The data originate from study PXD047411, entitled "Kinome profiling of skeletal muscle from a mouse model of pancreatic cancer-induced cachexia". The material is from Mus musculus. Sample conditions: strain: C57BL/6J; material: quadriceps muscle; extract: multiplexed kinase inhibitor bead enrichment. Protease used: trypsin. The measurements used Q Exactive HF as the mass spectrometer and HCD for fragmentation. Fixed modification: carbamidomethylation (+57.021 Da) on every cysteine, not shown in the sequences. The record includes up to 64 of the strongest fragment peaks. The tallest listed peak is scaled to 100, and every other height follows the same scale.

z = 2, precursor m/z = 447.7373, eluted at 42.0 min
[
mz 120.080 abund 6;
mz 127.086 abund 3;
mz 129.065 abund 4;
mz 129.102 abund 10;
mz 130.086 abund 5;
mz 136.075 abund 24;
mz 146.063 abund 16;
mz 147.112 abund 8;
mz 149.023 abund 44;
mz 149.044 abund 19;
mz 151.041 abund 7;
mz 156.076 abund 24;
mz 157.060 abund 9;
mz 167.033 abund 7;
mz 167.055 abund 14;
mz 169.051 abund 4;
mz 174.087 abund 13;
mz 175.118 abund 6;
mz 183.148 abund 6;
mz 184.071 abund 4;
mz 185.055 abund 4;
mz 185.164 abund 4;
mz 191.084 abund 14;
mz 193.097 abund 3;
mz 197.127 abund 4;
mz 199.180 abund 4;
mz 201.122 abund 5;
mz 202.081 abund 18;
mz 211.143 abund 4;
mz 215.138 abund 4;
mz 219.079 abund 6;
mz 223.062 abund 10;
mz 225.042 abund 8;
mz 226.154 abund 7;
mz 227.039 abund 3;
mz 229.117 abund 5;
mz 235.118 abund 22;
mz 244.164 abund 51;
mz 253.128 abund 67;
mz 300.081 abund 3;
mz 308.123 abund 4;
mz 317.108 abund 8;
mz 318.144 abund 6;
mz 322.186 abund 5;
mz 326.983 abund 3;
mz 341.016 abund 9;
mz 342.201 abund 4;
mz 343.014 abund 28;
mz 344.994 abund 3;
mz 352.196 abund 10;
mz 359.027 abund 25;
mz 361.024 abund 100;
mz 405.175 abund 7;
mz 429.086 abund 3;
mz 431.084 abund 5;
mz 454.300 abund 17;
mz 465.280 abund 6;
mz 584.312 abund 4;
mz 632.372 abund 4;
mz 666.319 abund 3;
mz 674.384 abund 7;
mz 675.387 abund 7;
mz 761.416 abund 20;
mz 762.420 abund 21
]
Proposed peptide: NSDIIVPH
Match probability: 99%
Close rivals: none found
Modified residues: none
Calculated mass: 893.4607 Da
Mass error: -0.7 ppm
Cleavages seen: 6 of 7
Protein: Titin (Ttn, A2ASS6)
Residues: 1598-1605
Protein's organism: Mus musculus
Neutral mass: 893.460 Da
Stretches of unproven order: N1-S2
Explained peaks: 156.076 y1, 174.087 a2, 184.071 b2-H2O, 185.055 b2-NH3, 202.081 b2, 235.118 y2-H2O, 253.128 y2, 300.081 b3-NH3, 317.108 b3, 342.201 int. DII, 352.196 y3, 465.280 y4